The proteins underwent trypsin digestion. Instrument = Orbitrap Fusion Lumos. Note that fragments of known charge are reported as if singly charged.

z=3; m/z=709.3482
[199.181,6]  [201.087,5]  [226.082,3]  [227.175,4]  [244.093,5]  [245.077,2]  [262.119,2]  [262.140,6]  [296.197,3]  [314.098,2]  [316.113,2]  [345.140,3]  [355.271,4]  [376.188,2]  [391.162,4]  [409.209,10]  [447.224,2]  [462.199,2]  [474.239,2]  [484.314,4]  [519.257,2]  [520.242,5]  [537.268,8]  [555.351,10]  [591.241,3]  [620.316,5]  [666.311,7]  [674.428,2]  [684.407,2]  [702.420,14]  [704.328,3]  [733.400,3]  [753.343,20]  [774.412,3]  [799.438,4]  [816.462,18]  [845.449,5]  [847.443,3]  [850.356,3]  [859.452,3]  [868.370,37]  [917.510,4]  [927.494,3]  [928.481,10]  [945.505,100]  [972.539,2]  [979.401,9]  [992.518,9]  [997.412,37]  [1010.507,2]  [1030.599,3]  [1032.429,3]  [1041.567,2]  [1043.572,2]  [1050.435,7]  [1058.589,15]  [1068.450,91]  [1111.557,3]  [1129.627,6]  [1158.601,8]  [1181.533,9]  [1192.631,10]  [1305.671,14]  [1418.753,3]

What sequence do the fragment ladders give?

Precursor record: m/z 709.3482 | charge 3+ | neutral mass 2125.023 Da.

y series read C-terminus first; origin at water plus a proton (19.018):
y2 262.140: +243.122 = possibly D + K, or R + S (order not shown)
y3 409.209: +147.069 = F
y4 537.268: +128.059 = Q
y5 666.311: +129.043 = E
y6 753.343: +87.032 = S
y7 868.370: +115.027 = D
y8 997.412: +129.042 = E
y9 1068.450: +71.038 = A
y10 1181.533: +113.083 = L/I
Intact peptide (MH+) less the final y ion: 944.50 = an unassigned stretch

Series: b; read from: N-terminus; start: a proton (1.007):
b? 355.271: +354.264 = an unassigned stretch
b? 484.314: +129.043 = E
b? 555.351: +71.037 = A
b? 702.420: +147.069 = F
b? 816.462: +114.042 = N
b? 945.505: +129.043 = E
b? 1058.589: +113.084 = L/I
b? 1129.627: +71.038 = A

Combined: [gap 354.264]EAFNELAEDSEQF[gap 243.122]. These steps give only the mass of each gap. Leu and Ile weigh the same, so both are written L.

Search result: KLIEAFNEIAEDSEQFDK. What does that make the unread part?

354.264: KLI, 354.263 by calculation
243.122: DK, 243.122 by calculation
Its calculated mass is 2125.022 Da, and the precursor gives 2125.023.

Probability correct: 99%
Peaks accounted for: 262.140 y2, 409.209 y3, 537.268 y4, 666.311 y5, 753.343 y6, 868.370 y7, 997.412 y8, 1068.450 y9, 1181.533 y10, 355.271 b3, 484.314 b4, 555.351 b5, 702.420 b6, 816.462 b7, 945.505 b8, 1058.589 b9, 1129.627 b10, 519.257 y4-H2O, 520.242 y4-NH3, 850.356 y7-H2O, 979.401 y8-H2O, 1050.435 y9-H2O, 684.407 b6-H2O, 799.438 b7-NH3, 927.494 b8-H2O, 928.481 b8-NH3, 1041.567 b9-NH3, 674.428 a6, 917.510 a8, 1030.599 a9, 199.181 internal-LI-CO, 201.087 internal-EA, 226.082 internal-NE-H2O, 227.175 internal-LI, 244.093 internal-NE, 245.077 internal-ED, 262.119 internal-FN, 316.113 internal-AED, 345.140 internal-SEQ, 391.162 internal-FNE, 462.199 internal-EAFN